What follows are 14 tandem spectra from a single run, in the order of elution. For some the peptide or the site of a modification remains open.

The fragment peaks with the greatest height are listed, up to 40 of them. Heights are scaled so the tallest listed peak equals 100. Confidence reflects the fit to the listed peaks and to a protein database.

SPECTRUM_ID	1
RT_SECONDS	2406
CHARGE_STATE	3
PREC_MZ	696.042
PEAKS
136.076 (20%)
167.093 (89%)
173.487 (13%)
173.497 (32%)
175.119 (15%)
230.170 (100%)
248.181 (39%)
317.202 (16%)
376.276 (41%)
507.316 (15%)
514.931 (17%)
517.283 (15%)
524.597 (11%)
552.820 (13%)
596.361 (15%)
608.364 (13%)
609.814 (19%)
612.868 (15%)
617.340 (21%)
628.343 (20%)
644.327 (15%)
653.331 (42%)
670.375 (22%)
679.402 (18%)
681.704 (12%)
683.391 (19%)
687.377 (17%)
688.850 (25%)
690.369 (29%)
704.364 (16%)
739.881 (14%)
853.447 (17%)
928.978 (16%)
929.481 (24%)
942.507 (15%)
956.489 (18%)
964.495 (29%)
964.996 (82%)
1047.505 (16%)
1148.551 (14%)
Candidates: unknown

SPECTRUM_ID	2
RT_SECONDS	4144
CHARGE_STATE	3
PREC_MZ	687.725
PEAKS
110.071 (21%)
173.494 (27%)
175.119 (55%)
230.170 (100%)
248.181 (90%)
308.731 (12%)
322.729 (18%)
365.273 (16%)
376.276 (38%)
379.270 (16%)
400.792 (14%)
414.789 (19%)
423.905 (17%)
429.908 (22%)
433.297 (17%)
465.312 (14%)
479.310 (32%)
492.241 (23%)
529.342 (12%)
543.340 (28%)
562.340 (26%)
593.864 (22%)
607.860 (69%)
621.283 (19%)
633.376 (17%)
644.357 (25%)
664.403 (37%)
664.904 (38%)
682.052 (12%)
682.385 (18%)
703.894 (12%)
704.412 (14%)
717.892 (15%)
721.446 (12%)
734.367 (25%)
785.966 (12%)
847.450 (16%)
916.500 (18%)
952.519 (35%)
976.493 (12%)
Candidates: unassigned

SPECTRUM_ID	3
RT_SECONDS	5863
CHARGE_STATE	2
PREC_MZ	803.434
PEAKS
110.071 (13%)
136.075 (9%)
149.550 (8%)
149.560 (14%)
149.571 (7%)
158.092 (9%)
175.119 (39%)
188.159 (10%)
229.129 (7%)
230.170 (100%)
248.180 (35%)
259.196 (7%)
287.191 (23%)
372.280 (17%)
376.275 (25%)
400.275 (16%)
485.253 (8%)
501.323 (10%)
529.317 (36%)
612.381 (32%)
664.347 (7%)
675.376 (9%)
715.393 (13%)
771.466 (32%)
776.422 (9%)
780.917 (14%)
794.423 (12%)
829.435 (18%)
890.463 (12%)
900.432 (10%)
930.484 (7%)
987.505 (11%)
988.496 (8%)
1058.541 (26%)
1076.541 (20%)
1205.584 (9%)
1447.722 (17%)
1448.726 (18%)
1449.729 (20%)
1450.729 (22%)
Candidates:
  [+229.1629]-GLEWNTGAISTAR via the M+1 peak, probability 0.99
Modifications: a TMT 6/10/11-plex tag on the N-terminus; Share of listed intensity explained: 57%; Protein's organism: Sus scrofa
Fragment annotation: 158.092: y1-NH3+; 175.119: y1+; 229.129: y2-NH3+; 230.170: whole tag; 259.196: a1+; 287.191: b1+; 372.280: a2+; 400.275: b2+; 501.323: a3+; 529.317: b3+; 675.376: y7+; 715.393: b4+; 776.422: y8+; 794.423: parent-NH3++; 829.435: b5+; 890.463: y9+; 930.484: b6+; 987.505: b7+; 1058.541: b8+; 1076.541: y10+; 1205.584: y11+

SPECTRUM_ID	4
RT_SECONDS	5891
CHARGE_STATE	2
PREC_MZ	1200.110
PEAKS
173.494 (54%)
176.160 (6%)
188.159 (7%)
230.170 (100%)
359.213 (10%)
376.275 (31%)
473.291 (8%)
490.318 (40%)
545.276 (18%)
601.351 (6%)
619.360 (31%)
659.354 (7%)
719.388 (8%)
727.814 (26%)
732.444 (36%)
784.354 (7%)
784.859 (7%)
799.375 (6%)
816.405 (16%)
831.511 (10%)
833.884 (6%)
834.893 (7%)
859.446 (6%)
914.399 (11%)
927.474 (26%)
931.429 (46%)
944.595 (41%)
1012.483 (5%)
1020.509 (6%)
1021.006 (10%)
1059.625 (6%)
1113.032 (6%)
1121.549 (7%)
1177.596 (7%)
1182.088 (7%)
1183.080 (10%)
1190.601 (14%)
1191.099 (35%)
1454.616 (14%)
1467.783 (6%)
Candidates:
  [+229.1629]-EADRDDSGTYDLVLENK[+229.1629] via the M+1 peak, probability 0.99
Modifications: a TMT 6/10/11-plex tag on the N-terminus and a TMT 6/10/11-plex tag on K17; Share of listed intensity explained: 81%
Fragment annotation: 230.170: whole tag; 359.213: b1+; 376.275: y1+; 473.291: y2-NH3+; 490.318: y2+; 545.276: b3+; 601.351: y3-H2O+; 619.360: y3+; 727.814: b11++; 732.444: y4+; 784.354: b12++; 784.859: b12++ isotope; 799.375: b5-NH3+; 816.405: b5+; 831.511: y5+; 833.884: b13++; 914.399: b6-NH3+; 927.474: y14++; 931.429: b6+; 944.595: y6+; 1020.509: y16++; 1021.006: y16++ isotope; 1059.625: y7+; 1190.601: parent-H2O++; 1191.099: parent-NH3++; 1454.616: b11+; 1467.783: y11+

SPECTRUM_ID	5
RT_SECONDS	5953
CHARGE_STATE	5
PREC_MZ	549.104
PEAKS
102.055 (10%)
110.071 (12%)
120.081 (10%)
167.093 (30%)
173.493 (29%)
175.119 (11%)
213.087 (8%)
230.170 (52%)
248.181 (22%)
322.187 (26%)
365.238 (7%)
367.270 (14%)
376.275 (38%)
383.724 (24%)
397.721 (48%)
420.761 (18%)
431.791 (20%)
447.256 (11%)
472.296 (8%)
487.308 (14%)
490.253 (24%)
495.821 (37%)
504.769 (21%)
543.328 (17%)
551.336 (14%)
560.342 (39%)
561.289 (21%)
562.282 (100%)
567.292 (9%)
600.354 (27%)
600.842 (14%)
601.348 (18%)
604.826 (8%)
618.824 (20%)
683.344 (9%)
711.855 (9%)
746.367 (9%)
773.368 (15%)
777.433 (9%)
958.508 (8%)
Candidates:
  [+229.1629]-LEQH[+57.0215]VDDLEGSLEQEK[+229.1629]K[+229.1629], probability 0.75
Fragment annotation: 102.055: immonium E; 110.071: immonium H; 230.170: whole tag; 367.270: y2++; 376.275: y1+; 397.721: b4++; 431.791: y3++; 447.256: b5++; 472.296: b2+; 487.308: y4-NH3++; 495.821: y4++; 504.769: b6++; 551.336: y5-H2O++; 560.342: y5++; 562.282: b7++; 600.354: b3+; 618.824: b8++; 683.344: b9++; 711.855: b10++; 746.367: b11-H2O++

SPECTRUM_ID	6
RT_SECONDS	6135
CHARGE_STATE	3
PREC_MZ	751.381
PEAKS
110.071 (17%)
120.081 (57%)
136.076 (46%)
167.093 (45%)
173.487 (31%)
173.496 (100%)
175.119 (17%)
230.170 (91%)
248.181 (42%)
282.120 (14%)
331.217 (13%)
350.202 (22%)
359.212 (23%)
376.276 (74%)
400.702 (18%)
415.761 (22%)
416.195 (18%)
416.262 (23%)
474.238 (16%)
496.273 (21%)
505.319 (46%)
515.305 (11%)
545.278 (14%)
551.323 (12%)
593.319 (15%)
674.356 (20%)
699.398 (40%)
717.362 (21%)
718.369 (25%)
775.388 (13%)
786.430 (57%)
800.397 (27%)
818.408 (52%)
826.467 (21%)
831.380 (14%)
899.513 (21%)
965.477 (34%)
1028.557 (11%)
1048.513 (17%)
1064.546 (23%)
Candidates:
  [+229.1629]-EGETATFVC[+57.0215]ELSH[+57.0215]EK[+229.1629], probability 0.75
Fragment annotation: 110.071: immonium H; 120.081: immonium F; 230.170: whole tag; 282.120: int(SH[+57.0215]); 331.217: a1+; 350.202: y3++; 359.212: b1+; 376.276: y1+; 505.319: y2+; 545.278: b3+; 699.398: y3+; 717.362: b5+; 786.430: y4+; 800.397: b6-H2O+; 818.408: b6+; 899.513: y5+; 965.477: b7+; 1028.557: y6+; 1064.546: b8+

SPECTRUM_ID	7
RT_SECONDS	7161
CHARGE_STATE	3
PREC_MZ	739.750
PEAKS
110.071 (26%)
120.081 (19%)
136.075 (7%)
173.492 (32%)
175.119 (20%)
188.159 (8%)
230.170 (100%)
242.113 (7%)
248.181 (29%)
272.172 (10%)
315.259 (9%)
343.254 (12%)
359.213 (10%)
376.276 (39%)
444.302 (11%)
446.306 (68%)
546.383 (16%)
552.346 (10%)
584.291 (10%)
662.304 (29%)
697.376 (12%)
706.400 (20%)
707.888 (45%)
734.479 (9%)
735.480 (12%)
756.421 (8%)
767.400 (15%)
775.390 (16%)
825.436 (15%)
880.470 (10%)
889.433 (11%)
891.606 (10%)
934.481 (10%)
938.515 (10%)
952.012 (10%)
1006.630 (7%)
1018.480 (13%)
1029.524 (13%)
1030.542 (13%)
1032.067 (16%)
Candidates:
  [+229.1629]-LTFDSSFSPN[+0.9840]TGK[+229.1629]K[+229.1629], probability 0.99
Modifications: a TMT 6/10/11-plex tag on the N-terminus, deamidation on N10, a TMT 6/10/11-plex tag on K13 and a TMT 6/10/11-plex tag on K14; Share of listed intensity explained: 43%; Protein's organism: Sus scrofa
Fragment annotation: 120.081: immonium F; 230.170: whole tag; 315.259: a1+; 343.254: b1+; 376.276: y1+; 444.302: b2+; 446.306: y4++; 552.346: y6++; 706.400: b4+; 756.421: y10++; 880.470: b6+; 891.606: y4+; 1006.630: y5+

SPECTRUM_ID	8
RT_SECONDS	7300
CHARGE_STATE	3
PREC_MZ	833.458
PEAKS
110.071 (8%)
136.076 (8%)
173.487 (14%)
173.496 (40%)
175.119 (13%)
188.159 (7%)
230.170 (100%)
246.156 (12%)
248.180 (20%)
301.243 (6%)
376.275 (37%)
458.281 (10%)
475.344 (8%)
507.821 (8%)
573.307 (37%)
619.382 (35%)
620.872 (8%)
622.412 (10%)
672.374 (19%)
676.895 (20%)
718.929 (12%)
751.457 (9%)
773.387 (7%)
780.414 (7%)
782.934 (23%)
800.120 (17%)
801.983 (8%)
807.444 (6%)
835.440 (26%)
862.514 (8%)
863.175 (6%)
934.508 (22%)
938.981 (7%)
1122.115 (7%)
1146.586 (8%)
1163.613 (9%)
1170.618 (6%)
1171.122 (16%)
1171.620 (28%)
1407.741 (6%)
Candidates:
  [+229.1629]-K[+100.0160]DVYVPDDK[+229.1629]EEFVK[+229.1629], probability 0.90
Modifications: a TMT 6/10/11-plex tag on the N-terminus, succinylation on K1, a TMT 6/10/11-plex tag on K9 and a TMT 6/10/11-plex tag on K14; Share of listed intensity explained: 58%
Fragment annotation: 136.076: immonium Y; 230.170: whole tag; 376.275: y1+; 458.281: b1+; 475.344: y2+; 573.307: b2+; 619.382: y6++; 622.412: y3+; 672.374: b3+; 676.895: y7++; 751.457: y4+; 782.934: y9++; 807.444: a4+; 835.440: b4+; 934.508: b5+; 938.981: b11++; 1146.586: b7+

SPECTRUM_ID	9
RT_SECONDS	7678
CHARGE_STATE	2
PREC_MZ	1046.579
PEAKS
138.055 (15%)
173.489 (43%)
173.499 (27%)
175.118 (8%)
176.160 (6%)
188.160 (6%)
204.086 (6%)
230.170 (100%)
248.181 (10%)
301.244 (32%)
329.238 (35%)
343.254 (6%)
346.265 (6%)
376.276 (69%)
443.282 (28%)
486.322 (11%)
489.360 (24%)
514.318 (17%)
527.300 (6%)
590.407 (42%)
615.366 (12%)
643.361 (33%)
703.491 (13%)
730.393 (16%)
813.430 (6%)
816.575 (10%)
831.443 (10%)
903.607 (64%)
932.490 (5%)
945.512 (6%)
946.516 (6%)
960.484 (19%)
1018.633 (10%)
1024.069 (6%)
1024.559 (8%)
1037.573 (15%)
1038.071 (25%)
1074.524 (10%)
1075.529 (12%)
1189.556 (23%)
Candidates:
  [+229.1629]-VNAESTENN[+0.9840]SLLTIK[+229.1629], probability 0.99
Modifications: a TMT 6/10/11-plex tag on the N-terminus, deamidation on N9 and a TMT 6/10/11-plex tag on K15; Share of listed intensity explained: 80%
Fragment annotation: 230.170: whole tag; 301.244: a1+; 329.238: b1+; 376.276: y1+; 443.282: b2+; 486.322: a3+; 489.360: y2+; 514.318: b3+; 590.407: y3+; 615.366: a4+; 643.361: b4+; 703.491: y4+; 730.393: b5+; 813.430: b6-H2O+; 816.575: y5+; 831.443: b6+; 903.607: y6+; 932.490: a7+; 960.484: b7+; 1018.633: y7+; 1037.573: parent-H2O++; 1038.071: parent-NH3++; 1074.524: b8+; 1075.529: b8+ isotope; 1189.556: b9+

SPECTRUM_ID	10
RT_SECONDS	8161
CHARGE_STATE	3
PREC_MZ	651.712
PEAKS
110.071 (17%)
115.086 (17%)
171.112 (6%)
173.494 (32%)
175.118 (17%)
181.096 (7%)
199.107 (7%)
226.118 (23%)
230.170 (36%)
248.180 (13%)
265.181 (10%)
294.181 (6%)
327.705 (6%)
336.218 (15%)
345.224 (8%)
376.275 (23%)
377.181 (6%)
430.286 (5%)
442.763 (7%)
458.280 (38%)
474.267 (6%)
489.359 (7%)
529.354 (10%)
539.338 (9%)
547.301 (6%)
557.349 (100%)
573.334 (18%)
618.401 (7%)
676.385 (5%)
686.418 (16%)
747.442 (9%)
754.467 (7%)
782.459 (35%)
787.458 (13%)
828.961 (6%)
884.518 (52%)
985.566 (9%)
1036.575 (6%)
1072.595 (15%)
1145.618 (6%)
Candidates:
  [+229.1629]-K[+100.0160]VPQVSTPTLVEVAR, probability 0.90
Modifications: a TMT 6/10/11-plex tag on the N-terminus and succinylation on K1; Share of listed intensity explained: 70%
Fragment annotation: 171.112: int(VA); 175.118: y1+; 181.096: int(TP-H2O); 199.107: int(TP); 226.118: int(PQ); 230.170: whole tag; 327.705: b3++; 345.224: y3+; 430.286: a1+; 442.763: y8++; 458.280: b1+; 474.267: y4+; 529.354: a2+; 539.338: b2-H2O+; 557.349: b2+; 573.334: y5+; 686.418: y6+; 754.467: a4+; 782.459: b4+; 787.458: y7+; 884.518: y8+; 985.566: y9+; 1072.595: y10+

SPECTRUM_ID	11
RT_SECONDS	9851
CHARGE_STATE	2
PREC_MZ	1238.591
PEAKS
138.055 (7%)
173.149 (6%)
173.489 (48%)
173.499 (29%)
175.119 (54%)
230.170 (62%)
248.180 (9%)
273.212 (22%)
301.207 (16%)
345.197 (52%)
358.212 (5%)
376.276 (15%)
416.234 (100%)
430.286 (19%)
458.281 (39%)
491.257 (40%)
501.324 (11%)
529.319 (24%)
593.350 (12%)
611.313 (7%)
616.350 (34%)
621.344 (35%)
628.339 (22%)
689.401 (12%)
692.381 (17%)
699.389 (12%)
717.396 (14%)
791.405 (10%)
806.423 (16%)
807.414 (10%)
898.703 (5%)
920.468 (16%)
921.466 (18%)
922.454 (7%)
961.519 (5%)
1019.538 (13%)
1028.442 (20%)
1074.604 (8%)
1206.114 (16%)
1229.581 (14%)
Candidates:
  [+229.1629]-ADISTPFLQEDYMQDSQTR via the M+2 peak, probability 0.99
Modifications: a TMT 6/10/11-plex tag on the N-terminus; Share of listed intensity explained: 50%
Fragment annotation: 175.119: y1+; 230.170: whole tag; 273.212: a1+; 301.207: b1+; 358.212: int(PFL); 416.234: b2+; 491.257: y4+; 501.324: a3+; 529.319: b3+; 616.350: b4+; 689.401: a5+; 699.389: b5-H2O+; 717.396: b5+; 961.519: b7+; 1028.442: y8+; 1074.604: b8+

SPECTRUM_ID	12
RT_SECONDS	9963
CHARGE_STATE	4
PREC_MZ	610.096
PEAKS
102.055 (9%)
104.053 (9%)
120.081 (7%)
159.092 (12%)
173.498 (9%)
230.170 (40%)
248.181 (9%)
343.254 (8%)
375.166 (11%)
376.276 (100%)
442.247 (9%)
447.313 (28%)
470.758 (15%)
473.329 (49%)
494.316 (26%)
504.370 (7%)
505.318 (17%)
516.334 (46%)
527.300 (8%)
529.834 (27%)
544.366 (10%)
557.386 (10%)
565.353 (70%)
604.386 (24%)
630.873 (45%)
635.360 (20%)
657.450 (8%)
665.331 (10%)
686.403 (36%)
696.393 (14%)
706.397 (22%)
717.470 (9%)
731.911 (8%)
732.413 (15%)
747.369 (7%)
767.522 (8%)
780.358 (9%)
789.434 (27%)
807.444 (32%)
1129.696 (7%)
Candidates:
  [+229.1629]-K[+229.1629]AITDAAMMAEELK[+100.0160]K[+229.1629], probability 0.90
Modifications: a TMT 6/10/11-plex tag on the N-terminus, a TMT 6/10/11-plex tag on K1, succinylation on K14 and a TMT 6/10/11-plex tag on K15; Share of listed intensity explained: 46%
Fragment annotation: 102.055: immonium E; 104.053: immonium M; 230.170: whole tag; 376.276: y1+; 494.316: b5++; 529.834: b6++; 565.353: b7++; 604.386: y2+; 630.873: b8++; 696.393: b9++; 717.470: y3+; 731.911: b10++; 1129.696: b7+

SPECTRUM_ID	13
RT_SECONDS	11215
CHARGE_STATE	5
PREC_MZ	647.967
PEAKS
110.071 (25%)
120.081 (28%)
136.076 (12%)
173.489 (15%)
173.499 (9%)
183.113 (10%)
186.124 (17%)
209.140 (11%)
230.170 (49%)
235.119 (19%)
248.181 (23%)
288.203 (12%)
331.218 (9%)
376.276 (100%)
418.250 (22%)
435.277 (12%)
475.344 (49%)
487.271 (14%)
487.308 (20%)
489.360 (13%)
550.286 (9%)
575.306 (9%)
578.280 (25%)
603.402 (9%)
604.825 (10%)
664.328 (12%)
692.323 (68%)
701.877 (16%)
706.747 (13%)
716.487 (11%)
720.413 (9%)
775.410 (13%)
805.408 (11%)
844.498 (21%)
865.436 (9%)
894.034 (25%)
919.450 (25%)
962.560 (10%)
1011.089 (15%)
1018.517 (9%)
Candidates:
  [+229.1629]-TSC[+57.0215]NLNVVPPHVEFLRPLTDLQVK[+229.1629] via the M+1 peak, probability 0.99
Modifications: a TMT 6/10/11-plex tag on the N-terminus, carbamidomethylation on C3 and a TMT 6/10/11-plex tag on K24; Share of listed intensity explained: 71%
Fragment annotation: 110.071: immonium H; 120.081: immonium F; 230.170: whole tag; 235.119: int(PH); 331.218: b1+; 376.276: y1+; 418.250: b2+; 475.344: y2+; 550.286: a3+; 578.280: b3+; 603.402: y3+; 664.328: a4+; 692.323: b4+; 706.747: y16+++; 716.487: y4+; 805.408: b5+; 844.498: y12++; 894.034: y13++; 919.450: b6+; 962.560: y14++; 1011.089: y15++; 1018.517: b7+

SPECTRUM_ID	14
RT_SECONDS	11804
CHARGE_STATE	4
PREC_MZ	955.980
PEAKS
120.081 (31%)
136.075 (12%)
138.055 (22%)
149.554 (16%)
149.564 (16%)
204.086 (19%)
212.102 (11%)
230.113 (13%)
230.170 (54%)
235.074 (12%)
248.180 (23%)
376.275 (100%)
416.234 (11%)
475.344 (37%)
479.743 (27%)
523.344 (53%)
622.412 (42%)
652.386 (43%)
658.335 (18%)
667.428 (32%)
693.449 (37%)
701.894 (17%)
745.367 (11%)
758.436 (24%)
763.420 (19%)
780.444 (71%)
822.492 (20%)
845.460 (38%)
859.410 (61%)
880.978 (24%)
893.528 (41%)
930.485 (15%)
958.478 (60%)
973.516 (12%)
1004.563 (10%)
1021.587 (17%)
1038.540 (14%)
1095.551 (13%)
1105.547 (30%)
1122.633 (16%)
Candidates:
  [+229.1629]-LTEDEVEK[+229.1629]LM[+15.9949]AGQEDS[+27.9949]NGC[+57.0215]INYEAFVK[+229.1629], probability 0.30
Fragment annotation: 120.081: immonium F; 136.075: immonium Y; 230.170: whole tag; 376.275: y1+; 475.344: y2+; 622.412: y3+; 693.449: y4+; 701.894: b8++; 758.436: b9++; 822.492: y5+

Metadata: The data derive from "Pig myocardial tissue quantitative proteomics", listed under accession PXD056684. Sample: Sus scrofa domesticus. The study asks how low cumulative doses of doxorubicin affect the myocardium of pigs with pre-existing left ventricular pressure overload from aortic banding. Sixteen pigs were split into control, doxorubicin, banding and banding plus doxorubicin groups, and the heart tissue was analysed by TMT10plex quantitative proteomics, with groups mixed within each multiplex run. Myocardial proteins were digested with trypsin on 30K filters and labelled with TMT10plex. Peptides were separated on a 50 cm C18 nano-column with a 300 min gradient and analysed on an Orbitrap Fusion by DDA with HCD fragmentation. Sample details: strain: Large White; material: myocardial tissue. enzyme=trypsin. The instrument in this experiment was Orbitrap Fusion; ions were fragmented by HCD.